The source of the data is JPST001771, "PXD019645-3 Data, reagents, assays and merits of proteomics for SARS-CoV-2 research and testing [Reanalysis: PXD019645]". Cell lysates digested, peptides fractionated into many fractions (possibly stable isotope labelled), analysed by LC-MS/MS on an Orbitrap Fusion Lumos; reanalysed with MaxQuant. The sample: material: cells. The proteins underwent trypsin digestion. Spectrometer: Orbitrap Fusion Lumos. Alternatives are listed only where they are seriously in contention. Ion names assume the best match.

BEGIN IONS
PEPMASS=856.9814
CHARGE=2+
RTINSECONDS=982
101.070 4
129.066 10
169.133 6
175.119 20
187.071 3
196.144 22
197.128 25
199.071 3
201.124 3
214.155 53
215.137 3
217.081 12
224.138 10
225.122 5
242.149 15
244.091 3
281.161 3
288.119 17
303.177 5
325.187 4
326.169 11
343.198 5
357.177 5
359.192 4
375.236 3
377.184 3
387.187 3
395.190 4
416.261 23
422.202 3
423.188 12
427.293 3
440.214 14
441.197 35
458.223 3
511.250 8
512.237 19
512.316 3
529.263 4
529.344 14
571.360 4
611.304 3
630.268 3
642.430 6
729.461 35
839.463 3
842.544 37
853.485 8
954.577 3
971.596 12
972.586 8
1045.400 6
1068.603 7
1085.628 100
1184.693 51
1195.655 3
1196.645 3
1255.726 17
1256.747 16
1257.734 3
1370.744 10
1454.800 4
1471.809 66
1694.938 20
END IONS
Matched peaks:
175.119 → y1 +R
303.177 → y2 +Q
416.261 → y3 +L
529.344 → y4 +I
642.430 → y5 +L
729.461 → y6 +S
842.544 → y7 +L
1085.628 → y9 +NE
1184.693 → y10 +V
1255.726 → y11 +A
1471.809 → y13 +TD
242.149 → b2 +QI
343.198 → b3 +T
458.223 → b4 +D
529.263 → b5 +A
512.316 → y4-NH3
1068.603 → y9-NH3
224.138 → b2-H2O
225.122 → b2-NH3
325.187 → b3-H2O
326.169 → b3-NH3
440.214 → b4-H2O
441.197 → b4-NH3
511.250 → b5-H2O
512.237 → b5-NH3
611.304 → b6-NH3
101.070 → a1
214.155 → a2
187.071 → internal DA
197.128 → internal IT-H2O
199.071 → internal TD-H2O
201.124 → internal LS
215.137 → internal IT
217.081 → internal TD
244.091 → internal NE
288.119 → internal TDA
357.177 → internal NEL
387.187 → internal TDAV
427.293 → internal LSLI
Candidate: QITDAVNELSLILQR
Probability: 0.99
Molecular formula: C74H129N21O25; Monoisotopic mass: 1711.9468 Da; Precursor error: +0.8 ppm; Bond coverage: 12 of 14; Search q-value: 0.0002; Neutral mass: 1711.948 Da; Order not fixed by the main ion series: Q1-I2, N7-E8